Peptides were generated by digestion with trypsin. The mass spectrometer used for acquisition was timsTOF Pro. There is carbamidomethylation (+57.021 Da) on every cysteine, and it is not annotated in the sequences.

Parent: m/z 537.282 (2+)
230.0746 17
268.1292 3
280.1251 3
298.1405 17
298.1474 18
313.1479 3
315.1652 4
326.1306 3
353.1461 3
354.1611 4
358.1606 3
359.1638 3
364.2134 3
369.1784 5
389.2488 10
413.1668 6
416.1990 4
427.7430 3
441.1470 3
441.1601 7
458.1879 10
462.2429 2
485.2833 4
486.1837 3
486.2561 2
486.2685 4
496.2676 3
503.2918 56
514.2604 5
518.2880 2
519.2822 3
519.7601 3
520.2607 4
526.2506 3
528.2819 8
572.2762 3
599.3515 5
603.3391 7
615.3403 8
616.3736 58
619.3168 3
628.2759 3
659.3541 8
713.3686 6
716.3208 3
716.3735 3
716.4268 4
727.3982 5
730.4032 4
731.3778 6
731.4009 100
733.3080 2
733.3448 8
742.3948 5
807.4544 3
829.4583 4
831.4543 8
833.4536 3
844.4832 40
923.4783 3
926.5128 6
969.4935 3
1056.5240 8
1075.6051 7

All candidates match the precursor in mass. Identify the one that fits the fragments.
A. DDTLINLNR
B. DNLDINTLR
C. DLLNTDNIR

B fits best. Match counts for b and y ions: 0 for A, 7 for B and 0 for C.

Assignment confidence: 99%
Matched peaks: {"y(6)": 731.40, "y(5)": 616.37, "y(4)": 503.29, "y(7)": 844.48, "b(2)": 230.07, "b(4)": 458.19, "y(3)": 389.25, "b(4)-17": 441.16, "y(5)-17": 599.35, "a(3)": 315.17, "y(4)-18": 485.28, "y(4)-17": 486.27, "b(3)-17": 326.13}